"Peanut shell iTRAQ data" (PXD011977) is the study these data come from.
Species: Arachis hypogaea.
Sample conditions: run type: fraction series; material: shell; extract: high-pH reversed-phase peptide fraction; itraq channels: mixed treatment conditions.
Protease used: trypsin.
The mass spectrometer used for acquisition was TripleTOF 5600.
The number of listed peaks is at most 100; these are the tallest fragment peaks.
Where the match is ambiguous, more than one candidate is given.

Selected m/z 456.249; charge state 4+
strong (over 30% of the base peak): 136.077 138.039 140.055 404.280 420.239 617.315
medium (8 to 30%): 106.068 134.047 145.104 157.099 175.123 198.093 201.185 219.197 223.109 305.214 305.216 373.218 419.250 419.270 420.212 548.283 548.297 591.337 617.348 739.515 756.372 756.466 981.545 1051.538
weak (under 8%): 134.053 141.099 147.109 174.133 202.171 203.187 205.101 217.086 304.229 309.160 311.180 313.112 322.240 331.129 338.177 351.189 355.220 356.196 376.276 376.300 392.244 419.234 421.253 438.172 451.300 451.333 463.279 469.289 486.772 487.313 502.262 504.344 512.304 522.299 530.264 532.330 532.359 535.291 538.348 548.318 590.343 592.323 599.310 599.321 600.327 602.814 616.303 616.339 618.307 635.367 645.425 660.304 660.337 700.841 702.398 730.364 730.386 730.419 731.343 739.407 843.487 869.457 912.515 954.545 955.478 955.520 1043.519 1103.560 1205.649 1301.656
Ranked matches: {"(+304.21)-VVDTMTDNLRPTR": 0.90}
Elemental formula: C69[13C]7H132N23[15N]O25S
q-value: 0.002
Residues whose order the peaks leave open: V2-T4, M5-R10, P11-R13
Matched peaks: y_3 at 373.22; y_9 at 1103.56; b_1 at 404.28; y_3-NH3 at 356.20; intact tag at 305.21